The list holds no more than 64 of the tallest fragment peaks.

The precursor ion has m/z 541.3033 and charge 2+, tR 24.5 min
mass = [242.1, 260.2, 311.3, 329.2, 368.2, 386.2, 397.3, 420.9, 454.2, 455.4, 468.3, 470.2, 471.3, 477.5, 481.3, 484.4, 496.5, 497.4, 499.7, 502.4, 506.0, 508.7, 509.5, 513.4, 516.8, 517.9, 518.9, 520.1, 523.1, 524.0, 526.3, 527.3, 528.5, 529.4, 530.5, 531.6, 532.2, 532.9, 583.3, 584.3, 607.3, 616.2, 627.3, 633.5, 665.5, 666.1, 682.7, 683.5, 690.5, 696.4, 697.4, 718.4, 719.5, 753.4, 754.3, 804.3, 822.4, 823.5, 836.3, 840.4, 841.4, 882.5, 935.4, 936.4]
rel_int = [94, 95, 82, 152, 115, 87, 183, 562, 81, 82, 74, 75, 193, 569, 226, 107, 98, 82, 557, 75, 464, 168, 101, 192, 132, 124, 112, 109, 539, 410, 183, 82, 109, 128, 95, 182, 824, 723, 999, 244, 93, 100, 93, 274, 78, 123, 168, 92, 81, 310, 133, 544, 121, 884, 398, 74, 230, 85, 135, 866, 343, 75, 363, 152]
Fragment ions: 583.3: y5+, 753.4: y7+, 840.4: y8+, 532.2: parent-H2O++, 477.5: y9++, 420.9: y8++, 506.0: y10++, 754.3: y7+ M+1, 935.4: b10+, 841.4: y8+ M+1, 696.4: y6+, 584.3: y5+ M+1, 822.4: b9+, 481.3: b6-H2O+, 471.3: a6+, 397.3: y3+, 526.3: y4+, 329.2: b4+, 936.4: b10+ M+1, 697.4: y6+ M+1, 368.2: b5-H2O+, 260.2: y2+, 242.1: b3+, 386.2: b5+, 823.5: b9+ M+1, 527.3: y4+ M+1, 804.3: b9-H2O+
Putative IDs: {"AGLSGLGEHIK": "99%"}
Modified residues: none | Share of listed intensity explained: 58% | Protein: Ribosome assembly factor mrt4 (CHLRE_06g261700v5, A0A2K3DMS1) | Species: Chlamydomonas reinhardtii

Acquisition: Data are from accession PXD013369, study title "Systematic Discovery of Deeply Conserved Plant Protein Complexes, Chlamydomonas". This sample is of Chlamydomonas reinhardtii origin. Sample details: run type: fraction series; material: whole cells; fraction: 50. The proteins had been digested by trypsin. Fragmentation used: CID. Fragment masses are of low resolution, good to about 0.5 m/z.